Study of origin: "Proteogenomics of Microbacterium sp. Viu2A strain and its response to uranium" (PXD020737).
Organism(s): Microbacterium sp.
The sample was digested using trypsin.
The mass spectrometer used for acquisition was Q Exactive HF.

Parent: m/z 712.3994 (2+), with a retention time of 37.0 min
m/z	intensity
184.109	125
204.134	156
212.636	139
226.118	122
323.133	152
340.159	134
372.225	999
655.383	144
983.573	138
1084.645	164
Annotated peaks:
204.134 → y2 +GK
372.225 → y4 +PA
983.573 → y10
1084.645 → y11 +T
655.383 → y13^2 +PQ
340.159 → b3 +NPQ
323.133 → b3-NH3
184.109 → a2
226.118 → internal PQ
Candidate peptides: {"NPQTGAEIKIPAGK": 0.90}
Modifications: none
Chemical formula: C62H106N18O20
Calculated monoisotopic mass: 1422.7831 Da
Error: +0.8 ppm
Intensity explained: 94%
Measured neutral mass: 1422.784 Da